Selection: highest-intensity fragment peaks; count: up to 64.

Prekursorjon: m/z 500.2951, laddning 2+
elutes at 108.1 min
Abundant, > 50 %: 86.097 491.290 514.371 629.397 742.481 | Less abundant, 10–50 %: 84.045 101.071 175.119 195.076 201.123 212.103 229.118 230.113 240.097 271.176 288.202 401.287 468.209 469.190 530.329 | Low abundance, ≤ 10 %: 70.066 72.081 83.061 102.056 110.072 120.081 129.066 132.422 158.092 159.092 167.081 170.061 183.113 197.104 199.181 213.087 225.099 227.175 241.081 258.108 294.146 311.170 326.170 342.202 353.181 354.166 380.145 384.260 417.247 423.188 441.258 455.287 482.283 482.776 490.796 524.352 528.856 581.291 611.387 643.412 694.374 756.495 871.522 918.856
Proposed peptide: QELDLLLR
Estimated confidence: 90%
Next best: QELDLILR [10%]
Calculated mass: 998.5760 Da
Precursor mass error: -0.4 ppm
Share of listed intensity explained: 82%
Bonds covered: 7 of 7
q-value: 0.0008
Neutral mass: 998.576 Da
Residues whose order the peaks leave open: none
Ions assigned (first sequence):
| m/z | ion |
|---|---|
| 175.119 | y1 |
| 288.202 | y2 |
| 401.287 | y3 |
| 514.371 | y4 |
| 629.397 | y5 |
| 742.481 | y6 |
| 871.522 | y7 |
| 258.108 | b2 |
| 158.092 | y1-NH3 |
| 271.176 | y2-NH3 |
| 384.260 | y3-NH3 |
| 611.387 | y5-H2O |
| 240.097 | b2-H2O |
| 241.081 | b2-NH3 |
| 353.181 | b3-H2O |
| 354.166 | b3-NH3 |
| 468.209 | b4-H2O |
| 469.190 | b4-NH3 |
| 581.291 | b5-H2O |
| 694.374 | b6-H2O |
| 101.071 | a1 |
| 230.113 | a2 |
| 491.290 | parent-H2O++ |
| 199.181 | internal-LL-CO |
| 201.123 | internal-LD-CO |
| 227.175 | internal-LL |
| 229.118 | internal-LD |
| 342.202 | internal-LDL |
| 455.287 | internal-LDLL |
| 84.045 | E-H2O immonium |
| 86.097 | L/I immonium |
| 102.056 | E immonium |

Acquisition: Sample species: Mus musculus. Proteolysis: trypsin. Instrument of acquisition: Q Exactive Plus.